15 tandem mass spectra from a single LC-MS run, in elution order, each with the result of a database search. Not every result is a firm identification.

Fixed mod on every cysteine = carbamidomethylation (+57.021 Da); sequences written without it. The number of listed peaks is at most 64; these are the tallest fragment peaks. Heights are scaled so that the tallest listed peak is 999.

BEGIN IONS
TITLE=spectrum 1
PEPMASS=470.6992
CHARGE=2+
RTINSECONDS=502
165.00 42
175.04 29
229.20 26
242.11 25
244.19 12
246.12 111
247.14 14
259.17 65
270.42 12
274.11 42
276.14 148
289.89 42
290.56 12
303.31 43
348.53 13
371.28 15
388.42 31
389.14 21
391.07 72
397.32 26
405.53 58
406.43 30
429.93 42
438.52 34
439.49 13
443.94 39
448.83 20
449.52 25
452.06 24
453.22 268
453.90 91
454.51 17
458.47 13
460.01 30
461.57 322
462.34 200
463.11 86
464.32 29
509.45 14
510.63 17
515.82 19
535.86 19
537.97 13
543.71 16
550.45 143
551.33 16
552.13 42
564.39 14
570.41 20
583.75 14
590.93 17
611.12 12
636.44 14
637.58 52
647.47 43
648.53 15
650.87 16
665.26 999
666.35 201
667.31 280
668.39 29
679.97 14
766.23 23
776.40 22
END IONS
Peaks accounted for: 175.04 y1; 303.31 y2; 550.45 y4; 665.26 y5; 397.32 y6++; 276.14 b2; 391.07 b3; 766.23 b6; 259.17 b2-NH3; 461.57 p-H2O++; 551.33 y4 isotope; 666.35 y5 isotope
Best candidate: FQDSCQR
Assignment confidence: 95%
Alternative assignments: nothing close

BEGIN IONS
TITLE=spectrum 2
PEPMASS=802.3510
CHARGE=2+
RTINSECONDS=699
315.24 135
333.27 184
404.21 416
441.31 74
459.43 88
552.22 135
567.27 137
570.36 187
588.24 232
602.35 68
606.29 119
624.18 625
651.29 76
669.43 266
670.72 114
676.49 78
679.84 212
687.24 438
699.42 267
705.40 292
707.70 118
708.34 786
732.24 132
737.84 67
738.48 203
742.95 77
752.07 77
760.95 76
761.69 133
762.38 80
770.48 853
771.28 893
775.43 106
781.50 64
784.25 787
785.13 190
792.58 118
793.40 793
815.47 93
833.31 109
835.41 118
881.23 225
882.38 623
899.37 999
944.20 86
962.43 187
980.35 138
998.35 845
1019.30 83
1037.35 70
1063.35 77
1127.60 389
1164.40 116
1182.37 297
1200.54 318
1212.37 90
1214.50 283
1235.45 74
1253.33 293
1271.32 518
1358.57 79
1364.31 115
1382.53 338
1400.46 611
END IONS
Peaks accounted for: no ion series assigned
Best candidate: no confident match

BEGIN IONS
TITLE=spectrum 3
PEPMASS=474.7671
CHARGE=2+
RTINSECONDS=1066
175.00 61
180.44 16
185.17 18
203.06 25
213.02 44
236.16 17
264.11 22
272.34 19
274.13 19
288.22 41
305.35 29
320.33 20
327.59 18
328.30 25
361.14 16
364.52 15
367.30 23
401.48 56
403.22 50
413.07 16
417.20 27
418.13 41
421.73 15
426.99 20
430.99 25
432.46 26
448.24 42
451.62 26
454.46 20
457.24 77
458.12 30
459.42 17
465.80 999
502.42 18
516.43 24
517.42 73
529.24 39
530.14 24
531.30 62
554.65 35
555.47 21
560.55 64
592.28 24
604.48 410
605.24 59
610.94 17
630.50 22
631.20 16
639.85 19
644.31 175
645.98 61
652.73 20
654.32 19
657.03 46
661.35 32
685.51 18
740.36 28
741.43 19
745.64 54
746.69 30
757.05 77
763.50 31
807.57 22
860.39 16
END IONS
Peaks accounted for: 175.00 y1; 288.22 y2; 529.24 y4; 661.35 b5; 403.22 b3-NH3; 531.30 b4-NH3; 644.31 b5-NH3; 264.11 a2; 465.80 p-H2O++
Best candidate: QYQQLIR
Assignment confidence: 80%
Alternative assignments: nothing close

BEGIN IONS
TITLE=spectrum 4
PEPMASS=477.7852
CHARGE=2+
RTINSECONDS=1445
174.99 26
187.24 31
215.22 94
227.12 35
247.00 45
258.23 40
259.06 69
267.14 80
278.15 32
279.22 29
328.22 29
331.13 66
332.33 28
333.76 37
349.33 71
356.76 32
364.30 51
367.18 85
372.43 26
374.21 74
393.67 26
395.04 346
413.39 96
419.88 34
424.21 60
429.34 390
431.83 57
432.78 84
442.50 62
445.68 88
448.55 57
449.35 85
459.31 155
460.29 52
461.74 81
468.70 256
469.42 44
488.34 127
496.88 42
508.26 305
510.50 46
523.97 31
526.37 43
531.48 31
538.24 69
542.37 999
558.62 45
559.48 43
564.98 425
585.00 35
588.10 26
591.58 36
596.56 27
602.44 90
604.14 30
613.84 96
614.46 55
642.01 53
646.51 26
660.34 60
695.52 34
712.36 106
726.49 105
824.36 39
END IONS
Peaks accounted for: 429.34 y5; 542.37 y6; 712.36 y8; 526.37 b5; 258.23 y3-NH3; 695.52 y8-NH3; 508.26 b5-H2O; 215.22 a2; 413.39 b4 or y9++; 468.70 p-H2O++
Best candidate: ELGILPGGAK
Assignment confidence: 80%
Alternative assignments: nothing close

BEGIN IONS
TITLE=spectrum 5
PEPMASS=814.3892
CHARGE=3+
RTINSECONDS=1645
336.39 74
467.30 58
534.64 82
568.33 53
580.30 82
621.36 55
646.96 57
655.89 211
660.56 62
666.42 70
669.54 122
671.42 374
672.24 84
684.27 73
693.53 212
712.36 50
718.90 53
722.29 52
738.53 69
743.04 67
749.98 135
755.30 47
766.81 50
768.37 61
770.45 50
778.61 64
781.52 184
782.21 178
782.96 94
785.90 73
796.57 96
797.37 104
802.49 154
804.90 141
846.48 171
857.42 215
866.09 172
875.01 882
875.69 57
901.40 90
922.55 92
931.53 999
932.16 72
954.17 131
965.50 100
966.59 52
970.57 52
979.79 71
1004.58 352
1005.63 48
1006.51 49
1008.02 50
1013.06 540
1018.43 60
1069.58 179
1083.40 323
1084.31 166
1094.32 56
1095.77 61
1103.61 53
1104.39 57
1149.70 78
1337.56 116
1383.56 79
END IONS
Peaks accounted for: 684.27 y6; 755.30 y7; 970.57 y9; 846.48 y16++; 875.01 y17++; 931.53 y18++; 1013.06 y19++; 781.52 y22+++; 580.30 b5; 693.53 b6; 965.50 b9; 666.42 y6-H2O; 866.09 y17-H2O++; 922.55 y18-H2O++; 966.59 b9 isotope
Best candidate: VGFIYIGSQNDGGYSQAQHNGTK
Assignment confidence: 90%
Alternative assignments: nothing close

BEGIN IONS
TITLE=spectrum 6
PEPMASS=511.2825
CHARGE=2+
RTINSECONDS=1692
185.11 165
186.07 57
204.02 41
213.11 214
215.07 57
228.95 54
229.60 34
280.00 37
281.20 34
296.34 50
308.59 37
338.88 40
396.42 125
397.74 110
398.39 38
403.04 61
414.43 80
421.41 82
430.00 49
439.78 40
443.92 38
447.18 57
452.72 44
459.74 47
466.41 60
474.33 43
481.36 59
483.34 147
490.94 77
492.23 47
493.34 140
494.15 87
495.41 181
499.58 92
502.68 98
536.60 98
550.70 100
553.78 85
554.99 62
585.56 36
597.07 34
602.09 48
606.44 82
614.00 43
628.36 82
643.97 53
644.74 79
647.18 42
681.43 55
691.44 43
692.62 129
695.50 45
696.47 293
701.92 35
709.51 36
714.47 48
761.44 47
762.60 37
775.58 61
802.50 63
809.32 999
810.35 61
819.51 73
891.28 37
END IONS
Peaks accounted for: no ion series assigned
Best candidate: no peptide assigned

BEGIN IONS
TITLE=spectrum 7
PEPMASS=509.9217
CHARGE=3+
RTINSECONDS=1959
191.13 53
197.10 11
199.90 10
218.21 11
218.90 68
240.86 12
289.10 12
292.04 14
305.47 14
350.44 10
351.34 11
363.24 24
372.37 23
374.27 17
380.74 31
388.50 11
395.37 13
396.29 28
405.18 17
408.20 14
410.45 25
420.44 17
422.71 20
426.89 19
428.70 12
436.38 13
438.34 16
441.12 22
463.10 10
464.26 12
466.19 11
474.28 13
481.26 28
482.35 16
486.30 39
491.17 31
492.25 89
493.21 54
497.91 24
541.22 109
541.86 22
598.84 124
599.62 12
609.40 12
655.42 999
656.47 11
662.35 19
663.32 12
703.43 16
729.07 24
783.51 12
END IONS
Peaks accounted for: 492.25 y7++; 541.22 y8++; 598.84 y9++; 655.42 y10++; 729.07 y11++; 191.13 a2
Best candidate: AFIDPEFKEFER
Assignment confidence: 90%
Alternative assignments: nothing close

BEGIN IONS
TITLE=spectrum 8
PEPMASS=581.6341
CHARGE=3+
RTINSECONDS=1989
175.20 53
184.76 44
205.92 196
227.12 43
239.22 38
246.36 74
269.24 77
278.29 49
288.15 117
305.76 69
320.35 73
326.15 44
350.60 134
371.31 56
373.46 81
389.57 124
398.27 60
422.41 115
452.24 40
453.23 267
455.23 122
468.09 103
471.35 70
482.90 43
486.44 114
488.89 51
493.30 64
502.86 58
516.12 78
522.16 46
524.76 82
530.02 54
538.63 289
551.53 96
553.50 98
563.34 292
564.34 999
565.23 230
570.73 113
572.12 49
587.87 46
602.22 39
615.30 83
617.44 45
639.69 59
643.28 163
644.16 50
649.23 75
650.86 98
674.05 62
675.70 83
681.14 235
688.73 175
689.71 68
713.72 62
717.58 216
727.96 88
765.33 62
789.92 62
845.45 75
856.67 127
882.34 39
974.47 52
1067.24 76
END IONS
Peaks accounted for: no ion series assigned
Best candidate: not identified

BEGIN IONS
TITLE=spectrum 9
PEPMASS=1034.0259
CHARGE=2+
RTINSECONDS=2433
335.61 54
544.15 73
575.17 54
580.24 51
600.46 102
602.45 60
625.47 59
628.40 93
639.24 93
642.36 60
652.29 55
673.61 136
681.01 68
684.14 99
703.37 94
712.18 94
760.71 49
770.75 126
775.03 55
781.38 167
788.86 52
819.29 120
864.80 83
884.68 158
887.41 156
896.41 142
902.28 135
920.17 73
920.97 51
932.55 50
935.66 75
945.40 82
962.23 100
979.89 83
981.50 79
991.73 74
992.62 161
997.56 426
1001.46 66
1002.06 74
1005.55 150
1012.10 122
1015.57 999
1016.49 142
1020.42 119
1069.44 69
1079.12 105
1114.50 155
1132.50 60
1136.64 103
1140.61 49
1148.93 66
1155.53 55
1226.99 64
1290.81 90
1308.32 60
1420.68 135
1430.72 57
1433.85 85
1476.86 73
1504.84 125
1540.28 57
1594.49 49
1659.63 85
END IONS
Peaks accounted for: 602.45 y5; 945.40 y8; 580.24 y10++; 1433.85 y12; 1504.84 y13; 628.40 y11-H2O++; 981.50 a9
Best candidate: TQYVAACNTLETLLVNEK
Assignment confidence: 70%
Alternative assignments: nothing close

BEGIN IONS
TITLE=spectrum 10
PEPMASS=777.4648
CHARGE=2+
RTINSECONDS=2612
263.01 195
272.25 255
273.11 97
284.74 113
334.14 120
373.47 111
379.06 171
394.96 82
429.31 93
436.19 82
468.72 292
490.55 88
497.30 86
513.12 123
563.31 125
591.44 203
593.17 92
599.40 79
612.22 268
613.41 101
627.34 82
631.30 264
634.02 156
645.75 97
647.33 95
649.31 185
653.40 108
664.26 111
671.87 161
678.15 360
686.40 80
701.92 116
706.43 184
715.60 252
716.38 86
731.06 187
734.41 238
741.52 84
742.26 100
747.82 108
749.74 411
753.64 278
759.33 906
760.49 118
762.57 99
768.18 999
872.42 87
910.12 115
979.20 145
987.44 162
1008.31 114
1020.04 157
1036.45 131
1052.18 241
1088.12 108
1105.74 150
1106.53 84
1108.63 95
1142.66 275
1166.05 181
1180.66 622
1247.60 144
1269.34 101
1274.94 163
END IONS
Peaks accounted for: no ion series assigned
Best candidate: unknown

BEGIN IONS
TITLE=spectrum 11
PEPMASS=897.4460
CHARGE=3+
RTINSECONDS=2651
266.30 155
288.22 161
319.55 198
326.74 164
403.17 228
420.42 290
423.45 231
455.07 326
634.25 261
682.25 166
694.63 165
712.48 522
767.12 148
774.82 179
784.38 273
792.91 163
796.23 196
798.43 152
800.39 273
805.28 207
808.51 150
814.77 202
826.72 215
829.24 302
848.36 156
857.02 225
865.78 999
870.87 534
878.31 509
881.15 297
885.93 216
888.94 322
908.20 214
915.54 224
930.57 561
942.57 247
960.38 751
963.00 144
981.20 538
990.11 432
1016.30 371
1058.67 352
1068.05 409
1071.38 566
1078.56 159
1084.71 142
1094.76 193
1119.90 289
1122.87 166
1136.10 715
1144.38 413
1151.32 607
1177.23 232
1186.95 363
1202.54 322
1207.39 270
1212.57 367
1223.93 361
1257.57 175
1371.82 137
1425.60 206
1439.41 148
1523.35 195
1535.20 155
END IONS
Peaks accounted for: 420.42 y4; 712.48 y6; 960.38 y8; 1223.93 y23++; 767.12 b15++; 865.78 b17++; 990.11 b19++; 1071.38 b20++; 1136.10 b21++; 1186.95 b22++; 942.57 y8-H2O; 857.02 b17-H2O++; 930.57 b18-H2O++; 981.20 b19-H2O++
Best candidate: KDVNFSDGTPLTAADVVFTYETTAK
Assignment confidence: 90%
Alternative assignments: nothing close

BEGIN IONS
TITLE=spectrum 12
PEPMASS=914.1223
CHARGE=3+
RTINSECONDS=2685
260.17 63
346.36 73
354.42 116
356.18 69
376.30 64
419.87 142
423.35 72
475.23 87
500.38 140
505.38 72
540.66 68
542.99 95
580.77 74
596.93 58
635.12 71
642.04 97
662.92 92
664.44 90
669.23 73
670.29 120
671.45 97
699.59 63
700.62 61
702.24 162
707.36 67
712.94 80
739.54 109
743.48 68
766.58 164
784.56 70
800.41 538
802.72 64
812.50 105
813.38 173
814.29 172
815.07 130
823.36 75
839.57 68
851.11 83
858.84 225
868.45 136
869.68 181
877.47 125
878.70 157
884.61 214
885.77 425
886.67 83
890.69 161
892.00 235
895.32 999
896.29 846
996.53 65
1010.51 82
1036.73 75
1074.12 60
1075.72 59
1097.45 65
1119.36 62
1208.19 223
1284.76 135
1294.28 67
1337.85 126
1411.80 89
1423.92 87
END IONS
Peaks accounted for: no ion series assigned
Best candidate: none found

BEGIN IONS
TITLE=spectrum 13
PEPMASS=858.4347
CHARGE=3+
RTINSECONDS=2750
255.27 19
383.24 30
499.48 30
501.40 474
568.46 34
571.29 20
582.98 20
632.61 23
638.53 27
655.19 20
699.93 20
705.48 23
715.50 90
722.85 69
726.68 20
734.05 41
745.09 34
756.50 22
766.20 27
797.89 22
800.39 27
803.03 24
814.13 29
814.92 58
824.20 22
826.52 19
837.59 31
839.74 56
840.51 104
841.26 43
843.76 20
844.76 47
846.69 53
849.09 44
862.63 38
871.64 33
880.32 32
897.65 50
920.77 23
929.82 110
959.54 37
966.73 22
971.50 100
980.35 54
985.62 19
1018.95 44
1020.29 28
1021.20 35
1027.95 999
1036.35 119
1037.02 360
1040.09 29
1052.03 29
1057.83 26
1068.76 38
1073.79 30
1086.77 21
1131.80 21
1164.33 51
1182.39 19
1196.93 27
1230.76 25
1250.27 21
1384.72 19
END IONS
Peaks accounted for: 501.40 y4; 715.50 y6; 824.20 b15++; 1037.02 b19++; 568.46 b6-NH3; 971.50 b18-H2O++; 1027.95 b19-H2O++
Best candidate: NAQIASEFLQENVDSLVTIPNDR
Assignment confidence: 60%
Alternative assignments: nothing close

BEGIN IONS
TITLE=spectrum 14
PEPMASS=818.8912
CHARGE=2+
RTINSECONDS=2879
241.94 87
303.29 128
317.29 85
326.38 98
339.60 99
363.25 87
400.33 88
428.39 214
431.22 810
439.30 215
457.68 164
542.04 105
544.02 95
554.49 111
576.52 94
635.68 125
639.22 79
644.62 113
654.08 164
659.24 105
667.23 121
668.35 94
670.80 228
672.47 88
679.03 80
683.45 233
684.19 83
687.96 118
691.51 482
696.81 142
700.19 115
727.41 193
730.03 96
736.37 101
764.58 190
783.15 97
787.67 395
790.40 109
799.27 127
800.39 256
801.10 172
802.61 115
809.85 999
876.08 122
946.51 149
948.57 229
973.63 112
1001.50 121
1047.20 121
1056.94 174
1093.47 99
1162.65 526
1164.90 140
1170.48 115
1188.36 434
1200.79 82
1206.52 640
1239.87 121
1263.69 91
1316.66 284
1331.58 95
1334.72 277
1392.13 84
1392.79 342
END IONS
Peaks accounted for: no ion series assigned
Best candidate: unidentified

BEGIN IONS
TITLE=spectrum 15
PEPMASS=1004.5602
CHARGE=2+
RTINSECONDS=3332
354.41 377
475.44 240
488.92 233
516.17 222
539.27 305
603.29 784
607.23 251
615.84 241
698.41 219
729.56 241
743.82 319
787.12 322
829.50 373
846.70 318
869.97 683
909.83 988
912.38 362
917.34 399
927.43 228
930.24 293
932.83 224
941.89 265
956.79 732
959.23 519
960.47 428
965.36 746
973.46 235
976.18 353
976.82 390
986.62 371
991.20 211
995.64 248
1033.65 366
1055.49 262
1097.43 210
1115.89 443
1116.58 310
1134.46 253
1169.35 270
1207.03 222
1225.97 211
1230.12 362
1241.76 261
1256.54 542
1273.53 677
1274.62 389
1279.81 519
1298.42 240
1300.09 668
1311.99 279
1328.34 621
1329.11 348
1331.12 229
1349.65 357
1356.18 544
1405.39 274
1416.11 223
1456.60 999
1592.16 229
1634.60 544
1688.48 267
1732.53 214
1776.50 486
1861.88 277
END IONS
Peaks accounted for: 603.29 y6; 1116.58 y11; 1328.34 y13; 991.20 b10; 1405.39 b14; 1634.60 b16; 973.46 b10-H2O; 995.64 p-H2O++
Best candidate: YIGSSTAVIVTSILQTAAGR
Assignment confidence: 75%
Alternative assignments: nothing close

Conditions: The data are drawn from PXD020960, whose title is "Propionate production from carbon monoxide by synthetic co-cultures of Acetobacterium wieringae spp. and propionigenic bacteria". The study's record names Acetobacterium wieringae and Anaerotignum neopropionicum DSM 3847. Sample details: strain: Acetobacterium wieringae strain JM + Anaerotignum neopropionicum DSM 3847; material: cell pellet; treatment: carbon monoxide with 20 mM acetate; medium: basal medium with 1 mM formate, 0.1 g/L yeast extract, 20 mM acetate, CO/N2/CO2 (50:30:20) headspace; time: day 4; extract: SDS lysate, in-gel trypsin digest; fraction: gel slice 2. Protease for the digest: trypsin. Fragment spectra were generated by CID and measured on LTQ Orbitrap. Fragment tolerance: 0.5 m/z.